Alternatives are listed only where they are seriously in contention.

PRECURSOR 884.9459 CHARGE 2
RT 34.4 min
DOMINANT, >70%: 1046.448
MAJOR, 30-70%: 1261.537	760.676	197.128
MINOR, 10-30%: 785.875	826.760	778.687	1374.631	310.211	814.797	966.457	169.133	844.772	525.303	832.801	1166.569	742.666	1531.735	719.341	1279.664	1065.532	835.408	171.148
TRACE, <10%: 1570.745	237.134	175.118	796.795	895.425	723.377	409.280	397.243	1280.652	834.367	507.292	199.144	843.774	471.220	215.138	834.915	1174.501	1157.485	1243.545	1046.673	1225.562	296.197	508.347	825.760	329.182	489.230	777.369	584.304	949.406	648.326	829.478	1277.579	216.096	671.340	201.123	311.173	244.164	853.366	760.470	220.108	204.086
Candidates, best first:
1) VVPVLSQPDDAWTGER (0.99)
PTMs: none; Calculated monoisotopic mass: 1767.8792 Da; Matched intensity: 45%; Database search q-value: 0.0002; Observed mass: 1767.877 Da; Order not shown by the fragments: A11-E15
Assignments:
171.148  a2
175.118  y1
199.144  b2
296.197  b3
310.211  PVL internal
329.182  LSQ internal
397.243  PVLS internal
409.280  VPVL internal
508.347  b5
525.303  PVLSQ internal
719.341  y6
777.369  y14-17^2
785.875  y14^2
834.367  y7
835.408  y15^2
949.406  y8
1046.448  y9
1157.485  y10-17
1174.501  y10
1261.537  y11
1374.631  y12
1570.745  y14

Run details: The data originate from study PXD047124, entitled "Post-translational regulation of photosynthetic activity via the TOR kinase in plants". Taxon: Nicotiana benthamiana. The sample: material: leaf; treatment: AZD-8055 (TOR inhibitor); dose: 10 µM. Proteolysis: trypsin. Note that the data were acquired on Q Exactive with HCD fragmentation.